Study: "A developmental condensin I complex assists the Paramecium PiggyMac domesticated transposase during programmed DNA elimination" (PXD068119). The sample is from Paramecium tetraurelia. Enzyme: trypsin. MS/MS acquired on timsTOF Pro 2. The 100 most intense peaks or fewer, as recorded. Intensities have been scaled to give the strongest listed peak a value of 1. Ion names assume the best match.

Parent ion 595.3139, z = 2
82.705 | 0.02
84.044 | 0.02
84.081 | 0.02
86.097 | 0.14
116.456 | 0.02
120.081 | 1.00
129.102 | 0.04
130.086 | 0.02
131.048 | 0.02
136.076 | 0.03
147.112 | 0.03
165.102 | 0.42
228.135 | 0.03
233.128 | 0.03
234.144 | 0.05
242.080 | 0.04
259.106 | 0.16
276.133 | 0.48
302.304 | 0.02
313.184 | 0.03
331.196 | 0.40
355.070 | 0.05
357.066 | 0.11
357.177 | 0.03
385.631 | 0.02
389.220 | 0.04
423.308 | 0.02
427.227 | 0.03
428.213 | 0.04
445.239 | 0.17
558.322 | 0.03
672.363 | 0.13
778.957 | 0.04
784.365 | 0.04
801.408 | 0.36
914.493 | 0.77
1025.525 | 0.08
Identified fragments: 147.112: y1 +K; 234.144: y2 +S; 331.196: y3 +P; 445.239: y4 +N; 558.322: y5 +I; 672.363: y6 +N; 801.408: y7 +E; 914.493: y8 +L; 276.133: b2 +FQ; 389.220: b3 +L; 129.102: y1-H2O; 130.086: y1-NH3; 313.184: y3-H2O; 427.227: y4-H2O; 428.213: y4-NH3; 1025.525: y9-NH3; 259.106: b2-NH3; 228.135: internal NI; 357.177: internal LEN; 84.044: imm(E-H2O); 84.081: imm(K-NH3); 86.097: imm(L/I); 120.081: imm(F)
Shortlist:
- FQLENINPSK [confident]
Modifications: none
Elemental formula: C53H84N14O17
Calculated mass: 1188.6139 Da
Bond coverage: 8 of 9
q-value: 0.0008
Precursor neutral mass: 1188.613 Da
Residues whose order the peaks leave open: F1-Q2